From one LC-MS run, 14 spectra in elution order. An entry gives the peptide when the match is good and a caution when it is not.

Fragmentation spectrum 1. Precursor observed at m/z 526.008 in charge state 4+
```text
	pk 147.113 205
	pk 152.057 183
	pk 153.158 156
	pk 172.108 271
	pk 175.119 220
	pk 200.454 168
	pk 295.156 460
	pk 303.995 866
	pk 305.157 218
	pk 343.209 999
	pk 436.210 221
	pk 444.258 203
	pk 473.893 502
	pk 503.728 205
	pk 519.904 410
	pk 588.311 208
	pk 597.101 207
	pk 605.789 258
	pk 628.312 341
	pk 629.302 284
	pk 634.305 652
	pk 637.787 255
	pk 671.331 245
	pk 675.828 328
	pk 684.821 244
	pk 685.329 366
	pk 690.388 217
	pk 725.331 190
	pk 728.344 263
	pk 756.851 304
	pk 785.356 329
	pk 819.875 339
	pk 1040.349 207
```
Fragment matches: 172.11 is y3++ | 175.12 is y1 | 305.16 is b7+++ | 343.21 is y3 | 444.26 is y4 | 588.31 is y6 | 605.79 is b10++ | 628.31 is b5 | 634.31 is b11++ | 675.83 is b12-H2O++ | 684.82 is b12++ | 685.33 is b12++ iso1 | 728.34 is b13++ | 756.85 is b14++ | 785.36 is b15++ | 819.88 is b16-H2O++
Candidates, best first:
#1 VQREDERPEAGTSGGSTPAR with an M+1 precursor, confident

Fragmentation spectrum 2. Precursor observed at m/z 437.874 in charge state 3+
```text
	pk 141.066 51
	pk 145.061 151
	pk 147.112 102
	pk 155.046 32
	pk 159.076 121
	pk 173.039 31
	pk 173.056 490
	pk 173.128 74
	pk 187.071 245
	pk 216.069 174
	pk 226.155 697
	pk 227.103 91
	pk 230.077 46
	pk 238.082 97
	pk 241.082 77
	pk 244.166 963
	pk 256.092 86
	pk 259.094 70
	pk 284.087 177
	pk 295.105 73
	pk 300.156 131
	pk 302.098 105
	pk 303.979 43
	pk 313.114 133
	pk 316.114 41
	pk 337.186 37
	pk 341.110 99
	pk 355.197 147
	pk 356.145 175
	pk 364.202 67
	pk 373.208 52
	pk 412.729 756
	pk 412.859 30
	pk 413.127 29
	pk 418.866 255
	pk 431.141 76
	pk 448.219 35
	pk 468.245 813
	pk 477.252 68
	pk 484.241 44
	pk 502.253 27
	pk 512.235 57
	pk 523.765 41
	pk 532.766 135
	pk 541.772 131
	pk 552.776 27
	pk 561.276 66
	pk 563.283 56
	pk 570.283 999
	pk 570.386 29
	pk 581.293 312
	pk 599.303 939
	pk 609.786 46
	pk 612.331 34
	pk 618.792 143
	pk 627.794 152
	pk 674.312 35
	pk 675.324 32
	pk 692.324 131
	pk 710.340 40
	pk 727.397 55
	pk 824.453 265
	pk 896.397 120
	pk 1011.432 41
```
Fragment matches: 145.06 is a2 | 147.11 is y1 | 155.05 is b2-H2O | 159.08 is internal GE-CO | 173.06 is b2 | 187.07 is internal GE | 226.16 is y2-H2O | 227.10 is internal EP | 230.08 is b3 | 241.08 is internal EE-H2O | 244.17 is y2 | 259.09 is internal EE | 284.09 is internal N(deam)GE-H2O | 300.16 is y5++ | 302.10 is internal N(deam)GE | 316.11 is internal GEE | 341.11 is b4-H2O | 355.20 is y3-H2O | 356.15 is internal EEP | 364.20 is y6++ | 373.21 is y3 | 412.73 is y7++ | 418.87 is y11+++ | 431.14 is internal N(deam)GEE | 468.25 is y8-H2O++ | 477.25 is y8++ | 484.24 is y4-H2O | 502.25 is y4 | 532.77 is y9-H2O++ | 541.77 is y9++ | 561.28 is y10-H2O++ | 570.28 is y10++ | 581.29 is y5-H2O | 599.30 is y5 | 618.79 is y11-H2O++ | 627.79 is y11++ | 727.40 is y6 | 824.45 is y7
Candidates, best first:
#1 GN(deam)GEEPKPEEPK, confident

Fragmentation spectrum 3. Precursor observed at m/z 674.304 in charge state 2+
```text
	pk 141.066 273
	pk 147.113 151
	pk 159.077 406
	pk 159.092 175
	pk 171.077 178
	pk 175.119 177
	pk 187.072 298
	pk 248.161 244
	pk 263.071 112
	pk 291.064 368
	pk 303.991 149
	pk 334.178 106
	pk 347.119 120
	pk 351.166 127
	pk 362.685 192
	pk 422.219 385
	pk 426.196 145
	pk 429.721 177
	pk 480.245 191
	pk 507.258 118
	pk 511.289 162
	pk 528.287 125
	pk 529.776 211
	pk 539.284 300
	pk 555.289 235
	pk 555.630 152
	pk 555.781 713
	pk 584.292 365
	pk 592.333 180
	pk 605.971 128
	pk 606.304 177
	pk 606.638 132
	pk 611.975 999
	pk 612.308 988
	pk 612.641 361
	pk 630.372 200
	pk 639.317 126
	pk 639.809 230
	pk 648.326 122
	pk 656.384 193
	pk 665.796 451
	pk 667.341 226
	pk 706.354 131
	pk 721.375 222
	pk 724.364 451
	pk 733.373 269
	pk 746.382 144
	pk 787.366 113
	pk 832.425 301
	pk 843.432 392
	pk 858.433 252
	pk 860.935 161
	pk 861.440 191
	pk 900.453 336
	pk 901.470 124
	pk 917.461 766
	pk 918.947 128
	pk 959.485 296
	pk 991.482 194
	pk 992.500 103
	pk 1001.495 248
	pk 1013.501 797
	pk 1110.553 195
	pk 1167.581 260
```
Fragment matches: none made
Candidates, best first: unassigned

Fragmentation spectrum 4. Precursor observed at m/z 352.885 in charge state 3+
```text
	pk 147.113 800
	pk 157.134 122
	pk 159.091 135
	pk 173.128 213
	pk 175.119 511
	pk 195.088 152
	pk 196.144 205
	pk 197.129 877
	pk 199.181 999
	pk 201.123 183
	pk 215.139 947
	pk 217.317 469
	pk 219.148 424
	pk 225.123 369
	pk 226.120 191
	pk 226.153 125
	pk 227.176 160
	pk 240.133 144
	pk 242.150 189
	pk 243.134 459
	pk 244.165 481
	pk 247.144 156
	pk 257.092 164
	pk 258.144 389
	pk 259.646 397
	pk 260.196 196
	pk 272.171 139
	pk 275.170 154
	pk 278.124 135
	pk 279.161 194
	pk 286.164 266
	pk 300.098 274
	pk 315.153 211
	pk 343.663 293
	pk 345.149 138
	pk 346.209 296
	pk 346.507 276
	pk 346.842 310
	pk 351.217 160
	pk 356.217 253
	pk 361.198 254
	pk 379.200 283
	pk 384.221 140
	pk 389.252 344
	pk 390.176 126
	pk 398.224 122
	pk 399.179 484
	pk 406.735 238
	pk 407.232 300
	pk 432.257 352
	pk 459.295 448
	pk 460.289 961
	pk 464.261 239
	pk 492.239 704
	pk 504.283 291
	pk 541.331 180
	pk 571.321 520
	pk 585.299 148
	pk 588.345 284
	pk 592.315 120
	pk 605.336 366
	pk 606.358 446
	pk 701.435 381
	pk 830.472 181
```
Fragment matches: 147.11 is y1 | 199.18 is a2 | 227.18 is b2 | 286.16 is y5-NH3++ | 351.22 is y6++ | 356.22 is b3 | 389.25 is y3 | 406.74 is y7-H2O++ | 407.23 is y7-NH3++ | 460.29 is y4 | 571.32 is y5-NH3 | 588.35 is y5 | 701.44 is y6 | 830.47 is y7
Candidates, best first:
#1 LIELQAGK(cam)K, leaning

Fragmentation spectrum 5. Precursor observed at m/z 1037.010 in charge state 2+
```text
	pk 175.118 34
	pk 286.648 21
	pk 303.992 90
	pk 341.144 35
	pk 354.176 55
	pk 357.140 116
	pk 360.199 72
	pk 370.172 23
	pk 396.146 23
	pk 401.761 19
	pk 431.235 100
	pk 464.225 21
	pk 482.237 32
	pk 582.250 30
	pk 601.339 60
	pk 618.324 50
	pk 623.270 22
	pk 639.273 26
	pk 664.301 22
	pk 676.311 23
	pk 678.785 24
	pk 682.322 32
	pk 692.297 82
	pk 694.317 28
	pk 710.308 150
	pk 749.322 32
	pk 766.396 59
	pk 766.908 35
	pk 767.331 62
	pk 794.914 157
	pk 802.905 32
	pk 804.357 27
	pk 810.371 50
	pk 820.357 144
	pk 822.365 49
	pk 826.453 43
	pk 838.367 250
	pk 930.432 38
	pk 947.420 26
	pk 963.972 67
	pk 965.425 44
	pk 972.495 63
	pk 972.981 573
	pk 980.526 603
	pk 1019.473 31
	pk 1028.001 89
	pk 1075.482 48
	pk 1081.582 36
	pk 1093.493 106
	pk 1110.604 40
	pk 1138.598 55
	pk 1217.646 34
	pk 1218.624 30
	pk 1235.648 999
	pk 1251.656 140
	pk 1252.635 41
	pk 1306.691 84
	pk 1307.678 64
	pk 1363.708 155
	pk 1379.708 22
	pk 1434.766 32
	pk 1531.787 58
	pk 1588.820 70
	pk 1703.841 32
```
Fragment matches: 175.12 is y1 | 341.14 is internal ADGP | 357.14 is internal P(ox)GAD | 360.20 is y3 | 370.17 is b5 | 431.24 is y4 | 601.34 is y6 | 618.32 is y13++ | 639.27 is b8 | 692.30 is b9-H2O | 710.31 is b9 | 749.32 is b10-H2O | 766.40 is y17++ | 767.33 is b10 | 794.91 is y18++ | 810.37 is a11 | 820.36 is b11-H2O | 826.45 is y8 | 838.37 is b11 | 963.97 is y22-H2O++ | 972.98 is y22++ | 980.53 is y10 | 1028.00 is precursor-H2O++ | 1075.48 is b14-H2O | 1081.58 is y11 | 1093.49 is b14 | 1138.60 is y12 | 1217.65 is y13-H2O | 1218.62 is y13-NH3 | 1235.65 is y13 | 1306.69 is y14 | 1363.71 is y15 | 1531.79 is y17 | 1588.82 is y18 | 1703.84 is y19
Candidates, best first:
#1 GAP(ox)GADGPAGAPGTPGPQGIAGQR, leaning

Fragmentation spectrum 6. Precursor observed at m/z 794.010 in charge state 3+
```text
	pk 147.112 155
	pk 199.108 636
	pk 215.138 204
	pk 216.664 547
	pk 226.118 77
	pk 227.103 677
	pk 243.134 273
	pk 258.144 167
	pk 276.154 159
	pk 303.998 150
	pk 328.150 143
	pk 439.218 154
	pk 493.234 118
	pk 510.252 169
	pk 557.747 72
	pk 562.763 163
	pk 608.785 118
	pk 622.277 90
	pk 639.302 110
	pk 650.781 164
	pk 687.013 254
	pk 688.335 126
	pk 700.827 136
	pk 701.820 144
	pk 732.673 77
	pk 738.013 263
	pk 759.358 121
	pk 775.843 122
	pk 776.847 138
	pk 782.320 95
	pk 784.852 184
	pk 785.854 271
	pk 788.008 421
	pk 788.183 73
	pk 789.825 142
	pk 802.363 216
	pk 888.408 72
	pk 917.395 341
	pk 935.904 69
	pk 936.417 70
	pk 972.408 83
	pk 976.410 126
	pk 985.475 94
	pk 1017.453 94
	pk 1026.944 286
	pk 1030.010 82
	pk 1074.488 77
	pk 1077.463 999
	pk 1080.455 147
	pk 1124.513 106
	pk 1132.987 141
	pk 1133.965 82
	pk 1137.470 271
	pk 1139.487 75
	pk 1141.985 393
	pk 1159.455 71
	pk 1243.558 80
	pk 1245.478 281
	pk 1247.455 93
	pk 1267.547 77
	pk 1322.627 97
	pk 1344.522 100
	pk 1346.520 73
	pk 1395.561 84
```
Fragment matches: 147.11 is y1 | 199.11 is a2 | 227.10 is b2 | 258.14 is y2-H2O | 276.15 is y2 | 328.15 is b3 | 439.22 is y3 | 493.23 is b9++ | 510.25 is y4 | 557.75 is b10++ | 622.28 is b11++ | 639.30 is y5 | 650.78 is b12++ | 788.01 is precursor-H2O+++ | 789.83 is b14++ | 802.36 is y6 | 917.40 is y7 | 976.41 is y16++ | 985.48 is b9 | 1026.94 is y17++ | 1077.46 is y18++ | 1080.46 is y8 | 1132.99 is y19-H2O++ | 1137.47 is y9 | 1141.99 is y19++ | 1243.56 is b11 | 1395.56 is y11
Candidates, best first:
#1 PETTTRSPDEEGYDYEAYEK, confident

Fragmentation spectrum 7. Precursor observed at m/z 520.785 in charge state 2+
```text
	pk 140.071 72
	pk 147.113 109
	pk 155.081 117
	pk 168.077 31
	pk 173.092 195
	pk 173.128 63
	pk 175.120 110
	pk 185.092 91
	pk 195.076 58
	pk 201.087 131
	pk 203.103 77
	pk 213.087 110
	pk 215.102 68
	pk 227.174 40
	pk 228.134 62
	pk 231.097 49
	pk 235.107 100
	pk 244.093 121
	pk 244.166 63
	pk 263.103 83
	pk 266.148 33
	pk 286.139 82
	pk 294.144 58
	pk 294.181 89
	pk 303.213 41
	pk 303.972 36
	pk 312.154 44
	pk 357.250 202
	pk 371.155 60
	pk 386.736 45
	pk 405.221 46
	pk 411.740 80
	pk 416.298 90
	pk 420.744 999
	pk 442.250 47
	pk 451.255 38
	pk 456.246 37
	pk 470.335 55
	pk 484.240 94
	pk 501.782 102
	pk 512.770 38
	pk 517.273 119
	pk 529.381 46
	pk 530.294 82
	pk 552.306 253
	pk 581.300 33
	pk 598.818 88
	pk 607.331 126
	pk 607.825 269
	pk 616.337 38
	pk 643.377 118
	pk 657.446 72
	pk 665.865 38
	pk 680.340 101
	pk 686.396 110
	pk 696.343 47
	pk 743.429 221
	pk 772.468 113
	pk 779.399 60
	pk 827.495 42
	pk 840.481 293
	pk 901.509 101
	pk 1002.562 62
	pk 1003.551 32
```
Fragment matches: 147.11 is y1 | 173.09 is a2 | 201.09 is b2 | 357.25 is y3 | 371.16 is internal EPGS | 411.74 is y8-H2O++ | 420.74 is y8++ | 470.34 is y4 | 484.24 is internal PGSEI | 743.43 is y7 | 840.48 is y8
Candidates, best first:
#1 AEPGSEIPLK, confident

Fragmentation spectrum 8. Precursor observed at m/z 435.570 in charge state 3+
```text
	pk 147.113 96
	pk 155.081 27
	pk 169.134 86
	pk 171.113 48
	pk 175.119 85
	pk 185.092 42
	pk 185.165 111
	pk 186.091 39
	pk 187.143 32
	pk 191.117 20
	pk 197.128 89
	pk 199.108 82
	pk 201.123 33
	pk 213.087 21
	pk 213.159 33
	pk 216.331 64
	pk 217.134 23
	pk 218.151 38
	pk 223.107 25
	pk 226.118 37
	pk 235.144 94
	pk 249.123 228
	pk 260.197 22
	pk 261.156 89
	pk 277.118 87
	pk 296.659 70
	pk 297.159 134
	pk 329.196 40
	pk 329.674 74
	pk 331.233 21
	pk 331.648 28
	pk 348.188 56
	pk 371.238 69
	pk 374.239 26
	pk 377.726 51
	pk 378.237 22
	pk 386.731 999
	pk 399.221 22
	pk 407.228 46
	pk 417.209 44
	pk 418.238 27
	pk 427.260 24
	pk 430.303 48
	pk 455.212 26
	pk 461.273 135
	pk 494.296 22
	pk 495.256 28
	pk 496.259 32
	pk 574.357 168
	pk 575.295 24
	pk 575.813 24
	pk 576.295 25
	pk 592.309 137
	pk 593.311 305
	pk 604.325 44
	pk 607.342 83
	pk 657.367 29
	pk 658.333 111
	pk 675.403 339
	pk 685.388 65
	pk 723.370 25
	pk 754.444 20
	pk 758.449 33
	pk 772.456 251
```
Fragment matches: 147.11 is y1 | 155.08 is b2 | 260.20 is y2 | 331.65 is b7++ | 575.81 is y11++ | 604.33 is y12++
Candidates, best first:
#1 PGPSAHDLAAQLK, tentative

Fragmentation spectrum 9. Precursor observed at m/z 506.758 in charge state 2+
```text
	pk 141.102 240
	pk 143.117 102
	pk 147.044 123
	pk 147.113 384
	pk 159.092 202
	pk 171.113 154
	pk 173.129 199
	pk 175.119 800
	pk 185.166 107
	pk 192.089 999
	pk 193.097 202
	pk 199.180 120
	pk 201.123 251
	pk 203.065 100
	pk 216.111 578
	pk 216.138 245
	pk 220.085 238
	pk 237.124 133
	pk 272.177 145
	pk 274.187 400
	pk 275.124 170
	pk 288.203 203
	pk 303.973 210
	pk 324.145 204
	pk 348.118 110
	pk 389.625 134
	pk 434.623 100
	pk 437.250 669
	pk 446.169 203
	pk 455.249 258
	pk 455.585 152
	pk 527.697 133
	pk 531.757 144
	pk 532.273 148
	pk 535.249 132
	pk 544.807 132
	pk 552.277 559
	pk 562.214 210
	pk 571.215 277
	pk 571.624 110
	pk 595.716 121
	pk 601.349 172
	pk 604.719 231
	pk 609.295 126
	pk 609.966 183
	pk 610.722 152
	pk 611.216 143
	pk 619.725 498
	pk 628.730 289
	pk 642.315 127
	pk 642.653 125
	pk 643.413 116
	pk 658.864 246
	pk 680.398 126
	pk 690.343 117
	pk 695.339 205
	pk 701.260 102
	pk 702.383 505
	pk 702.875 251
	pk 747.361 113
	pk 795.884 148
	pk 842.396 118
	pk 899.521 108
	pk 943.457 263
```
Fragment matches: 143.12 is a2 | 171.11 is b2 | 175.12 is y1 | 288.20 is y2 | 532.27 is y4 | 695.34 is y5
Candidates, best first:
#1 IGFYDEIR, leaning

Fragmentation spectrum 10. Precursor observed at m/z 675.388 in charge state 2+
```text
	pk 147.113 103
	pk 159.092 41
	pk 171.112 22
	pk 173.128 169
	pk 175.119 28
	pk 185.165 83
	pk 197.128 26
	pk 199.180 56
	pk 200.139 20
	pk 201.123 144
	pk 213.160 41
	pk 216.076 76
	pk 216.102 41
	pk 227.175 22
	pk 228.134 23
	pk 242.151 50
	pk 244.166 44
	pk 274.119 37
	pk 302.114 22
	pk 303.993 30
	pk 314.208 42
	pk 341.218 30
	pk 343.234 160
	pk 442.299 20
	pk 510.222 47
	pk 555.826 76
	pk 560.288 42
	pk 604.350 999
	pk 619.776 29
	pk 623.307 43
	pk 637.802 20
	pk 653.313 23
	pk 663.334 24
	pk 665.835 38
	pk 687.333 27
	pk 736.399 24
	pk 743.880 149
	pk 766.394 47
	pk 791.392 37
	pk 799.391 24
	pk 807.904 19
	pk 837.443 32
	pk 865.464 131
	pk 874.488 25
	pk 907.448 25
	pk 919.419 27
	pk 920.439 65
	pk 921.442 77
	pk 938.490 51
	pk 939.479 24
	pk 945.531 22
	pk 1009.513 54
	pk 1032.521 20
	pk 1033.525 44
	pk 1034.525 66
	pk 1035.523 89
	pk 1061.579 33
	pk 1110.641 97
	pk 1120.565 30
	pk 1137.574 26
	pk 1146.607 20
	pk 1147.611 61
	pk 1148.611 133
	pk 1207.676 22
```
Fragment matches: 147.11 is y1 | 343.23 is y3 | 442.30 is y4 | 555.83 is y10++ | 604.35 is y11++ | 653.31 is internal PPETEV | 1110.64 is y10
Candidates, best first:
#1 AAPPETEVIVPVK, tentative

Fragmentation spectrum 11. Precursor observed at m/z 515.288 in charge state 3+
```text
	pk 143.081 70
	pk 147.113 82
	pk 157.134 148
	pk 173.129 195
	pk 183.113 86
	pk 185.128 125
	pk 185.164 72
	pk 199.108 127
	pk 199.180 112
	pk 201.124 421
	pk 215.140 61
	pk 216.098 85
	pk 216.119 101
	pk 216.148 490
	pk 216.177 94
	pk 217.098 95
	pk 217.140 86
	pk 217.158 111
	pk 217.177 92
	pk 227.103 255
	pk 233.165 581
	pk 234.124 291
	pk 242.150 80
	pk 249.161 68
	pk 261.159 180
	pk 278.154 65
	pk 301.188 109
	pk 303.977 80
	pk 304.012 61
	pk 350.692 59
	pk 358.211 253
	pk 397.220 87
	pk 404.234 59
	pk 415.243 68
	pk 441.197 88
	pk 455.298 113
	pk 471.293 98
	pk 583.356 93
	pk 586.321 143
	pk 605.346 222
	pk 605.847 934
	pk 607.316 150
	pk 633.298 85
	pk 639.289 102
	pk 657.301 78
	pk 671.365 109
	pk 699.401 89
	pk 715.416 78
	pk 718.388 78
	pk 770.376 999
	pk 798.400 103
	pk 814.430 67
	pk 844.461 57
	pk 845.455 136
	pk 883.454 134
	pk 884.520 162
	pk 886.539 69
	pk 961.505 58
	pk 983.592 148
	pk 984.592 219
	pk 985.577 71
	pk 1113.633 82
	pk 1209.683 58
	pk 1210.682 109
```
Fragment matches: 147.11 is y1 | 261.16 is y2 | 358.21 is y3 | 455.30 is b5 | 471.29 is y4 | 583.36 is b6 | 586.32 is y5 | 699.40 is y6 | 814.43 is y7 | 845.46 is b8 | 961.51 is y8
Candidates, best first:
#1 KLGGVQFDIDLPNK, fairly confident

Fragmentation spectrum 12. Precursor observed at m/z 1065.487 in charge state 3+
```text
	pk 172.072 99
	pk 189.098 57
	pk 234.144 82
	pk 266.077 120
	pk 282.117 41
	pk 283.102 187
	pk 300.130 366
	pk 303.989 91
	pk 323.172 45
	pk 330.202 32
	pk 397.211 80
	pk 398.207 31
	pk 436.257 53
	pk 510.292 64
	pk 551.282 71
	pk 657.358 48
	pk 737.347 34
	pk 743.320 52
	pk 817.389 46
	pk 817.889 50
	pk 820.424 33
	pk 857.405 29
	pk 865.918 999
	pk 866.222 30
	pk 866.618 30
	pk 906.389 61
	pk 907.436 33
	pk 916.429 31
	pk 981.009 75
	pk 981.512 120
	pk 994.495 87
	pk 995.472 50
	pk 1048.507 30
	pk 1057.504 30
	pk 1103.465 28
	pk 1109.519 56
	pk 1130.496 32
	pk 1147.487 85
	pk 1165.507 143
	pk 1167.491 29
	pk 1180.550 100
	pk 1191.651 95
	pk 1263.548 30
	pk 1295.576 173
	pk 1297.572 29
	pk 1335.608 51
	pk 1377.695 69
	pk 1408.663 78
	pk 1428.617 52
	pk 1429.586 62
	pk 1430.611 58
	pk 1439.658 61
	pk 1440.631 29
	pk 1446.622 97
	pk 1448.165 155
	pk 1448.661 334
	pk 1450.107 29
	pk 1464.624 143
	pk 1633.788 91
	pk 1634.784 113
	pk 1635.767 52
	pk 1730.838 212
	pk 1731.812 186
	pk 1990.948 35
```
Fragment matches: 172.07 is b2 | 234.14 is y2 | 282.12 is b3-H2O | 283.10 is b3-NH3 | 300.13 is b3 | 323.17 is internal PPQ | 397.21 is y3 | 436.26 is internal PPQL | 510.29 is y4 | 551.28 is internal PPQLD | 657.36 is y5 | 743.32 is internal PESEDK(cam) | 817.39 is y14++ | 817.89 is y14++ iso1 | 820.42 is y6 | 857.41 is y15-NH3++ | 865.92 is y15++ | 907.44 is y16-H2O++ | 916.43 is y16++ | 994.50 is y8 | 995.47 is y18++ | 1109.52 is y9 | 1180.55 is y10 | 1295.58 is y11 | 1408.66 is y12 | 1439.66 is y25-NH3++ | 1446.62 is b13-H2O | 1448.17 is y25++ | 1448.66 is y25++ iso1 | 1464.62 is b13 | 1633.79 is y14 | 1634.78 is y14 iso1 | 1730.84 is y15
Candidates, best first:
#1 NGQPESEDK(cam)YGTTPPQLDADSSYFLYSK, leaning

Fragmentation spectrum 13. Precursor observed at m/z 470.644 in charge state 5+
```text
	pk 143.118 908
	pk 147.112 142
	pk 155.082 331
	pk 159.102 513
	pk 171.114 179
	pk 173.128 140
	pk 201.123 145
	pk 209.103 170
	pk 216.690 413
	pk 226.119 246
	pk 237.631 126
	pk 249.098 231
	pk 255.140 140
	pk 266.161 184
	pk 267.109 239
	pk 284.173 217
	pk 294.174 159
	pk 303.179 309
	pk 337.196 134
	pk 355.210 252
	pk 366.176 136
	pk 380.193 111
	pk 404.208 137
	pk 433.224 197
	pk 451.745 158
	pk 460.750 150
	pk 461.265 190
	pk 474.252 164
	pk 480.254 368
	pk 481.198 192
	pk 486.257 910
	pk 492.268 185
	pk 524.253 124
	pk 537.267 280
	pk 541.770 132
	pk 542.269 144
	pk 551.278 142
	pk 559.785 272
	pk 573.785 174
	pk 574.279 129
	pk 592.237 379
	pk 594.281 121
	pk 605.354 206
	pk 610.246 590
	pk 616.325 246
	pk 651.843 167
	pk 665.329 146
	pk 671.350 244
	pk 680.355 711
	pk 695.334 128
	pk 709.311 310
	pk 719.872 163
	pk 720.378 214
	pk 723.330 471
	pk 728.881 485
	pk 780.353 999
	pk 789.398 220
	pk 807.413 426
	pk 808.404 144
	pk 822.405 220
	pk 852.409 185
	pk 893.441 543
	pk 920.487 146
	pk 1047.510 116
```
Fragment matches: none made
Candidates, best first: unassigned

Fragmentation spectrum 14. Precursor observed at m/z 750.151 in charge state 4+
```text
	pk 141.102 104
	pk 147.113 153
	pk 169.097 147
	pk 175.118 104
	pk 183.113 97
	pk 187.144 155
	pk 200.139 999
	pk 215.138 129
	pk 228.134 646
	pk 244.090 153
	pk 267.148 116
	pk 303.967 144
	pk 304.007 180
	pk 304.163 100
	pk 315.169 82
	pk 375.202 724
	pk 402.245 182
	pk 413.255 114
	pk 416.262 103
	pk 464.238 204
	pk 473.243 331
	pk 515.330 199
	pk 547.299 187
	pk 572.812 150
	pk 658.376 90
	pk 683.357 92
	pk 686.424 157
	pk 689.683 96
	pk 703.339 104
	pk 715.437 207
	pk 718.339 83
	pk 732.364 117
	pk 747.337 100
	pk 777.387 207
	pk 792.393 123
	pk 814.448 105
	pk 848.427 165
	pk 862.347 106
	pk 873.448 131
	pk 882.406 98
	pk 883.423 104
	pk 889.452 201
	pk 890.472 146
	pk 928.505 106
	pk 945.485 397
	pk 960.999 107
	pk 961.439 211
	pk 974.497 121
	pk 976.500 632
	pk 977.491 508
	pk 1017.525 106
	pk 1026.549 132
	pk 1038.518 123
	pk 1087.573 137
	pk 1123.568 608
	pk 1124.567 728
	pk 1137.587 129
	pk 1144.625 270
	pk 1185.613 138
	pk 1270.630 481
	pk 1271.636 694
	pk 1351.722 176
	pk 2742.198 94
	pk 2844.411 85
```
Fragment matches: 175.12 is y1 | 416.26 is y4 | 464.24 is y9-H2O++ | 473.24 is y9++ | 547.30 is y5 | 777.39 is y7 | 848.43 is y8 | 945.49 is y9 | 961.00 is b18-H2O++ | 1026.55 is b19++ | 1038.52 is b9 | 1137.59 is b10 | 1351.72 is b12
Candidates, best first:
#1 DVAPRQEIEVTLGKDTVSLPATEMALGR with an M+1 precursor, fairly confident

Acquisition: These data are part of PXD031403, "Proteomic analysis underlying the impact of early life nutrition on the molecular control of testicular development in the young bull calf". The sample under study is from Bos taurus. Conditions of this sample: material: testes parenchyma. Proteins were digested with trypsin. Precursors were fragmented using HCD; instrument: Q Exactive.